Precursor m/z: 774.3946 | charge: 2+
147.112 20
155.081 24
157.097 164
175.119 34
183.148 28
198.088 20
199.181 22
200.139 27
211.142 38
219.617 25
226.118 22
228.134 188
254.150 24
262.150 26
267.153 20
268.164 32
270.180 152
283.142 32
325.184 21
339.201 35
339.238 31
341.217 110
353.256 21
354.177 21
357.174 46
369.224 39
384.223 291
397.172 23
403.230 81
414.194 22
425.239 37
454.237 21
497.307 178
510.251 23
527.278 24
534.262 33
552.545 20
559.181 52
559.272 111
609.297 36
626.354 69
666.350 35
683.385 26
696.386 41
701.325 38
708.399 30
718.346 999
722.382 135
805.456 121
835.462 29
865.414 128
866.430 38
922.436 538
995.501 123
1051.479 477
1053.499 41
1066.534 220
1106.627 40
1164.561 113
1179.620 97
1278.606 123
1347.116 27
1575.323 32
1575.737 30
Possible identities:
* (carb)-LLNLEGFPSGSQSR, probability 0.99
Calculated mass: 1546.7740 Da
Backbone bonds with an ion: 10 of 13
From protein: ATP-dependent RNA helicase SUPV3L1, mitochondrial (SUPV3L1, Q8IYB8)
Position in protein: 685-698
Stretches of unproven order: P8-S9, G10-Q12
Marked peaks:
147.112 20 ?
155.081 24 ?
157.097 164 b1
175.119 34 y1
183.148 28 ?
198.088 20 ?
199.181 22 ?
200.139 27 internal LN-CO
211.142 38 ?
219.617 25 ?
226.118 22 ?
228.134 188 internal LN
254.150 24 ?
262.150 26 y2
267.153 20 ?
268.164 32 ?
270.180 152 b2
283.142 32 ?
325.184 21 ?
339.201 35 ?
339.238 31 ?
341.217 110 internal LNL
353.256 21 ?
354.177 21 ?
357.174 46 internal NLE
369.224 39 ?
384.223 291 b3
397.172 23 ?
403.230 81 ?
414.194 22 internal NLEG
425.239 37 ?
454.237 21 ?
497.307 178 b4
510.251 23 ?
527.278 24 ?
534.262 33 y5
552.545 20 ?
559.181 52 ?
559.272 111 ?
609.297 36 ?
626.354 69 b5
666.350 35 b6-NH3
683.385 26 ?
696.386 41 ?
701.325 38 y7-NH3
708.399 30 ?
718.346 999 y7
722.382 135 ?
805.456 121 ?
835.462 29 ?
865.414 128 y8
866.430 38 ?
922.436 538 y9
995.501 123 ?
1051.479 477 y10
1053.499 41 ?
1066.534 220 ?
1106.627 40 ?
1164.561 113 y11
1179.620 97 ?
1278.606 123 y12
1347.116 27 ?
1575.323 32 ?
1575.737 30 ?

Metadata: Species of origin: Homo sapiens. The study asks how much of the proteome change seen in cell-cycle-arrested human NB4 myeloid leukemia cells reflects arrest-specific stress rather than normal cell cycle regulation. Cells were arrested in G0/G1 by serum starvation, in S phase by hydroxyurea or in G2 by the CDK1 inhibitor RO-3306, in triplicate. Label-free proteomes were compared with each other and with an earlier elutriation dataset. Sample conditions: strain: NB4; material: cells; medium: RPMI-1640; method: label-free nanoLC-MS/MS, Q Exactive, Top10 HCD. Digested with trypsin. Tandem mass spectra were obtained by HCD.